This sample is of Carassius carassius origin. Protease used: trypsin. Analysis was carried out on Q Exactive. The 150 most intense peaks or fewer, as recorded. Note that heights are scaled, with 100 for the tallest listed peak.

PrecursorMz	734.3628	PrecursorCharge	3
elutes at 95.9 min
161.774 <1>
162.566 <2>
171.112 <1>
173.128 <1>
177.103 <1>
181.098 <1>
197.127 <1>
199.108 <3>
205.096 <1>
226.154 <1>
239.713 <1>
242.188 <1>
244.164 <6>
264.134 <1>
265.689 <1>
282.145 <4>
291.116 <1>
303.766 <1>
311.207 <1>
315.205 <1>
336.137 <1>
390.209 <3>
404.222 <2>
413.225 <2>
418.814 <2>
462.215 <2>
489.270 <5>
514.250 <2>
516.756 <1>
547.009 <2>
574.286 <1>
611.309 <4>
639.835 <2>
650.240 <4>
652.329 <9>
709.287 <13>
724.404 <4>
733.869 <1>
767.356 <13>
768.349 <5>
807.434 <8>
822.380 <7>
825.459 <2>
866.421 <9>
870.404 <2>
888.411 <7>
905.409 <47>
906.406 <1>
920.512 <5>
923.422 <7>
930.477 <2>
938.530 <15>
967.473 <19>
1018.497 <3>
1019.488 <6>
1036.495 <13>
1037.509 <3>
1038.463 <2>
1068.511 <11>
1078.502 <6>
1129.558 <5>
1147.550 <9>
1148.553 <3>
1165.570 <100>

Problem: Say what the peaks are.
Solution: 171.11 [PT-CO internal] | 181.10 [PT-H2O internal] | 199.11 [PT internal] | 205.10 [b3++] | 226.15 [y2-H2O] | 242.19 [b2] | 244.16 [y2] | 291.12 [b5++] | 311.21 [b3-H3PO4] | 315.21 [y3] | 413.23 [b8-H3PO4++] | 462.22 [b8++] | 489.27 [y5] | 514.25 [PTTVD internal] | 574.29 [y11-H2O++] | 611.31 [b6-H3PO4] | 639.84 [y12++] | 652.33 [y6] | 709.29 [b6] | 724.40 [b7-H3PO4] | 767.36 [y7] | 822.38 [b7] | 825.46 [b8-H3PO4] | 866.42 [y8] | 905.41 [b8-H2O] | 906.41 [b8-H2O 13C] | 923.42 [b8] | 930.48 [b18-H3PO4++] | 938.53 [b9-H3PO4] | 967.47 [y9] | 1018.50 [b9-H2O] | 1019.49 [b9-NH3] | 1036.50 [b9] | 1068.51 [y10] | 1147.55 [y11-H2O] | 1148.55 [y11-H2O 13C] | 1165.57 [y11]

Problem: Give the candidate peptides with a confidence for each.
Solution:
* KLS(ph)GDQITLPTTVDYSSAPK [0.99]

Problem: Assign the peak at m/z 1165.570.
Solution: m/z 1165.570 = y11; the last 11 residues (PTTVDYSSAPK), charge 1+.

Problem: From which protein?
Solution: Receptor-binding cancer antigen expressed on SiSo cells-like (LOC113059221, A0A6P6LIT5, Carassius auratus), residues 34 to 53.

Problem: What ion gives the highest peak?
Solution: m/z 1165.570 represents y11, namely the last 11 residues (PTTVDYSSAPK), charge 1+.

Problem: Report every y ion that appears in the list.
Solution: y2, y3, y5, y6, y7, y8, y9, y10, y11 and y12.